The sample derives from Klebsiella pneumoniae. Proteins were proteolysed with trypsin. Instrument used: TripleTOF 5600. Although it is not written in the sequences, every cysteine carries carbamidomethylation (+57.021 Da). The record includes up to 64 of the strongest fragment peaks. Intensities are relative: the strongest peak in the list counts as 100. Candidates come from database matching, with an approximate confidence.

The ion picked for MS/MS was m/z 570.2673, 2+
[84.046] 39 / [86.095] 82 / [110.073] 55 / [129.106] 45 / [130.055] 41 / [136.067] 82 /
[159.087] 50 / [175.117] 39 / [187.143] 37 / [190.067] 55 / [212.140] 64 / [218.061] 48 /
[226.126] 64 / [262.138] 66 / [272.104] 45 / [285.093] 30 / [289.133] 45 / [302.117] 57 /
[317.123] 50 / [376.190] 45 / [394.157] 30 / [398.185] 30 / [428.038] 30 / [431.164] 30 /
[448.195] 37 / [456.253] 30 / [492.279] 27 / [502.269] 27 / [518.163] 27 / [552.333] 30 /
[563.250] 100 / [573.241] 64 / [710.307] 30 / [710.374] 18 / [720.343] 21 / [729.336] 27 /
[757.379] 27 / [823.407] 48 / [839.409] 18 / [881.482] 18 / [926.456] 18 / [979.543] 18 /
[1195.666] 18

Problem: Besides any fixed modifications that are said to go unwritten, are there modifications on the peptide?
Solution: Negative.

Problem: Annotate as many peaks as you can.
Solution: {"262.138": "y2", "563.250": "y4", "710.307": "y5", "823.407": "y6", "218.061": "b2", "317.123": "b3", "190.067": "a2", "289.133": "a3", "376.190": "int. IFD", "86.095": "imm L/I"}

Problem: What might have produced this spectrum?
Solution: CGVIFDWDK (0.98)

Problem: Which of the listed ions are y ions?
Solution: y2, y4, y5 and y6.

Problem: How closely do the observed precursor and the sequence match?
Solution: The calculated m/z comes out at 570.2631, for an error of +7.3 ppm.

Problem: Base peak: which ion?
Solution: At m/z 563.250 the ion is y4, which denotes the last 4 residues (DWDK), charge 1+.

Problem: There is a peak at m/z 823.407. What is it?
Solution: m/z 823.407, ion y6, the last 6 residues (IFDWDK), charge 1+.